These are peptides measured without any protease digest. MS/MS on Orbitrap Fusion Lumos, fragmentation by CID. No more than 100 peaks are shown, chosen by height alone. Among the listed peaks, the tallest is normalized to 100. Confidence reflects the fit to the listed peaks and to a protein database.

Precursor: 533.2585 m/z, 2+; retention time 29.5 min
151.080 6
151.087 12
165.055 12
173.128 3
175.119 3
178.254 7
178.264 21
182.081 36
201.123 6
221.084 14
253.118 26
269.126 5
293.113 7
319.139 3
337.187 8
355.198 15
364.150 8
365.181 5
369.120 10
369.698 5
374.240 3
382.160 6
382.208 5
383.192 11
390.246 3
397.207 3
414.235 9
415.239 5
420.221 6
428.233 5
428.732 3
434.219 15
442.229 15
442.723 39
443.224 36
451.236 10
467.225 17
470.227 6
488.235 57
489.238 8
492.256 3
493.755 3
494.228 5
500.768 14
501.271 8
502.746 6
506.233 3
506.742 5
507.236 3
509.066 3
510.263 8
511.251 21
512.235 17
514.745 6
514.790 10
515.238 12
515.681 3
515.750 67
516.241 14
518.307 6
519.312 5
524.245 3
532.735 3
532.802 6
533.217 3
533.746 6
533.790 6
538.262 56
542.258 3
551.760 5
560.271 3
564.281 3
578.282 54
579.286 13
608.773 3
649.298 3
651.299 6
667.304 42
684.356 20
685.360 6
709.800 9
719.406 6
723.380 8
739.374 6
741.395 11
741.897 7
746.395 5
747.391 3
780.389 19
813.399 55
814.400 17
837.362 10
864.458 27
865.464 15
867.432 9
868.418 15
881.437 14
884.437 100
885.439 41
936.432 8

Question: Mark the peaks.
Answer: 182.08 is y1 +Y | 253.12 is y2 +A | 382.16 is y3 +E | 578.28 is y5 +PV | 488.24 is b4 | 684.36 is b6 +PV | 813.40 is b7 +E | 884.44 is b8 +A | 442.72 is b8^2 | 364.15 is y3-H2O | 560.27 is y5-H2O | 470.23 is b4-H2O | 397.21 is PVEA internal | 443.22 is b8^2 iso1 | 489.24 is b4 iso1 | 579.29 is y5 iso1 | 685.36 is b6 iso1 | 814.40 is b7 iso1 | 885.44 is b8 iso1

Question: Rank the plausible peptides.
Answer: KETEPVEAY
Confidence in the match: high, 99%

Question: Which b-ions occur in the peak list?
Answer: b4, b6, b7 and b8.